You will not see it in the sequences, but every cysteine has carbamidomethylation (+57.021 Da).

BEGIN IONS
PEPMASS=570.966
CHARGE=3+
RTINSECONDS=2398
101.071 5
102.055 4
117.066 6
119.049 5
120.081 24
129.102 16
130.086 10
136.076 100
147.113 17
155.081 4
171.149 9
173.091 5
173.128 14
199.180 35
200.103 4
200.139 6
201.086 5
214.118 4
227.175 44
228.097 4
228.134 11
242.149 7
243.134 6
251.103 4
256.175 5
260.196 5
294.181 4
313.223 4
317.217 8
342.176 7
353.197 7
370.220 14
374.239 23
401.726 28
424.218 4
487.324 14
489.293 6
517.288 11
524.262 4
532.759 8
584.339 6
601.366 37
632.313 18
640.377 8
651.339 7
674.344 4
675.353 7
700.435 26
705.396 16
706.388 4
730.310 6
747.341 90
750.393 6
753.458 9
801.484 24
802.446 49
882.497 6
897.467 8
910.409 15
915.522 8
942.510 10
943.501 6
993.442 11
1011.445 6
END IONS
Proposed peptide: RVNFDDYTVNLGGLK, 99%
Mods: none; Molecular formula: C76H119N21O24; Backbone bonds with an ion: 13 of 14; Protein: Glutamine--fructose-6-phosphate aminotransferase [isomerizing] 1 (GFPT1, Q06210); Organism: Homo sapiens; Precursor neutral mass: 1709.876 Da; Residues whose order the peaks leave open: R1-V2
Peaks accounted for: imm. Y at 136.076, b6 at 747.341, y6 at 601.366, y7 at 700.435, b2-NH3++ at 120.081, y8 at 801.484, y4 at 374.239, b5 at 632.313, y1 at 147.113, y1-H2O at 129.102, b7 at 910.409, y5 at 487.324, b3 at 370.220, internal-NL at 228.134, b4 at 517.288, b8-H2O at 993.442, y1-NH3 at 130.086, y3 at 317.217, internal-NLGG at 342.176, b8 at 1011.445, b6-NH3 at 730.310, y6-NH3 at 584.339, internal-NL-CO at 200.139, a4 at 489.293, y2 at 260.196, b2 at 256.175, internal-VN at 214.118

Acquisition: Biological source: Homo sapiens. Sample conditions: run type: fraction series; strain: HCCLM3; material: cells; health: hepatocellular carcinoma; method: Q Exactive, data-dependent LC-MS/MS. How were the ions fragmented? By HCD.